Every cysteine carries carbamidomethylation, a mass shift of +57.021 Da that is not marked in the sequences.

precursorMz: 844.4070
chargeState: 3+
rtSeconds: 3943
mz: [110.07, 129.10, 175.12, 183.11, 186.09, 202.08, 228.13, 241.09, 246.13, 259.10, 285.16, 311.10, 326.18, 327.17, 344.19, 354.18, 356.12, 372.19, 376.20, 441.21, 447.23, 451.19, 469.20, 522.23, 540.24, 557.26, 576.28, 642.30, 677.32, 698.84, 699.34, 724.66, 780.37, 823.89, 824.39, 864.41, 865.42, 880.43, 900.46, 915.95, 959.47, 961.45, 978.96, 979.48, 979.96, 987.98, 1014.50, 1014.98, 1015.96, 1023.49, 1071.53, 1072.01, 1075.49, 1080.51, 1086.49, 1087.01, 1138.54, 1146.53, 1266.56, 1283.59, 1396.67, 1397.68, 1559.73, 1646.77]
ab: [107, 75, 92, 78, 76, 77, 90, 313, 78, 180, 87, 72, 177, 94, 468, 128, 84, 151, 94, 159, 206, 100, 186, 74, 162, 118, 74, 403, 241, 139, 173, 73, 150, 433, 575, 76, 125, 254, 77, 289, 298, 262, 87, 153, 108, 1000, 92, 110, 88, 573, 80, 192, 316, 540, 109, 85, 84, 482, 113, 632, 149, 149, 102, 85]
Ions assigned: 110.07 [Imm-H], 175.12 [y1], 186.09 [int. NA], 202.08 [b3], 228.13 [int. LN], 241.09 [b4-H2O], 259.10 [b4], 285.16 [int. GLN], 344.19 [a5], 354.18 [b5-H2O], 372.19 [b5], 376.20 [y4], 447.23 [y5], 469.20 [b6-NH3], 540.24 [b7-NH3], 557.26 [b7], 642.30 [y12 2+], 677.32 [y7], 698.84 [y13 2+], 780.37 [y14 2+], 823.89 [y15 2+], 824.39 [y8], 880.43 [y16 2+], 915.95 [y17 2+], 959.47 [y18 2+], 961.45 [y9], 987.98 [y19 2+], 1014.50 [y20-H2O 2+], 1014.98 [y20-NH3 2+], 1023.49 [y20 2+], 1072.01 [y21-NH3 2+], 1075.49 [y10], 1080.51 [y21 2+], 1146.53 [y11], 1266.56 [y12-NH3], 1283.59 [y12], 1396.67 [y13], 1397.68 [y13 13C], 1559.73 [y14], 1646.77 [y15]
Ranked matches: {"GGSGLNAGSALSYIHANHFTEAGGSR": 0.99}
Modified residues: none | Elemental formula: C107H163N35O37 | Calculated mass: 2530.1949 Da | Mass error: +1.7 ppm | Explained intensity: 81% | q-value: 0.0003 | From protein: Collagen alpha-3(VI) chain (Col6a3, E9PWQ3) | Neutral mass: 2530.199 Da

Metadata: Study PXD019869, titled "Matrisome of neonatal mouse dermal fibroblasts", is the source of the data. This one is from Mus musculus. The sample: material: extracellular matrix deposited by neonatal dermal fibroblasts; genotype: wild type; extract: decellularized matrix, urea solubilized, deglycosylated, Lys-C/trypsin digest. The sample was digested using trypsin. Measurements were performed with LTQ Orbitrap Velos as the instrument.